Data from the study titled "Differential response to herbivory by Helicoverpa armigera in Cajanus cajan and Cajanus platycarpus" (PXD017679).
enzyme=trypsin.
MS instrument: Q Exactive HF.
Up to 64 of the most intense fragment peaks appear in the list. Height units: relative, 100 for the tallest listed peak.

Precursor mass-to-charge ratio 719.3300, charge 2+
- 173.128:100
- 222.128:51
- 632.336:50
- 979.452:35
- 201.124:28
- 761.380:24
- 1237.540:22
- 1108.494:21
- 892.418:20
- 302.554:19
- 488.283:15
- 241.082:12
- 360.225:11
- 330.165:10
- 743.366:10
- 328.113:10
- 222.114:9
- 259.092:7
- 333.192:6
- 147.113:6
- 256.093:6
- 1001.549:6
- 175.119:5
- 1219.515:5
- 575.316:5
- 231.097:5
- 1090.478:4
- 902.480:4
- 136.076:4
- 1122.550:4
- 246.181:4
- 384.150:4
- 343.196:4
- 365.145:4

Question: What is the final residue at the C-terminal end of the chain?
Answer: Lysine, symbol K.

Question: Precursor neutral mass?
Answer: Applying (m/z − 1.00728) × 2 yields 1436.645 Da.

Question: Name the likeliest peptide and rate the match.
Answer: SIEESMEGSGANVK
Probability: 99%

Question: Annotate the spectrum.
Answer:
147.11 y1
173.13 a2
201.12 b2
231.10 int(EE-CO)
241.08 int(EE-H2O)
246.18 y2
259.09 int(EE)
330.17 b3
343.20 y3-NH3
360.23 y3
488.28 y5
575.32 y6
632.34 y7
743.37 y8-H2O
761.38 y8
892.42 y9
979.45 y10
1090.48 y11-H2O
1108.49 y11
1237.54 y12

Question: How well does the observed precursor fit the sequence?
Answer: From the calculated m/z, 719.3299, an error of +0.1 ppm follows.

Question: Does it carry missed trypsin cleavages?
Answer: None were missed.

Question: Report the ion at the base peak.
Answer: m/z 173.128 is assigned as a2, that is, the first 2 residues (SI), charge 1+, minus CO.

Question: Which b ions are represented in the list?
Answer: b2 and b3.